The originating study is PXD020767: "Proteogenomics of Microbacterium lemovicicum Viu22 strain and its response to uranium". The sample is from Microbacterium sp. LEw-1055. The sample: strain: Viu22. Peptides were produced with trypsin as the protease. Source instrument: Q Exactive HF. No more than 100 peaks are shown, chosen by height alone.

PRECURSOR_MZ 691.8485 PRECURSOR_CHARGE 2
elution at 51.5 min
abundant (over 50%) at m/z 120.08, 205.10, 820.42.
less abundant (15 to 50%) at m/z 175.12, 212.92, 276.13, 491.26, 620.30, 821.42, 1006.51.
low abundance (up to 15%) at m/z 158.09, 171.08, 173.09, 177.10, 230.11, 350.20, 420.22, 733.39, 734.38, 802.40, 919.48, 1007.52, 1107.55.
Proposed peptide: FGATSVSLEASTGR (prob. 0.99)
Chemical formula: C58H95N17O22
Calculated monoisotopic mass: 1381.6838 Da
Mass error: -0.9 ppm
Intensity explained: 92%
Assigned peaks: 120.08 (imm(F)) | 158.09 (y1-NH3) | 173.09 (int. AT) | 175.12 (y1) | 177.10 (a2) | 205.10 (b2) | 230.11 (int. GAT) | 276.13 (b3) | 420.22 (y4) | 491.26 (y5) | 620.30 (y6) | 733.39 (y7) | 802.40 (y8-H2O) | 820.42 (y8) | 821.42 (y8 isotope) | 919.48 (y9) | 1006.51 (y10) | 1007.52 (y10 isotope) | 1107.55 (y11)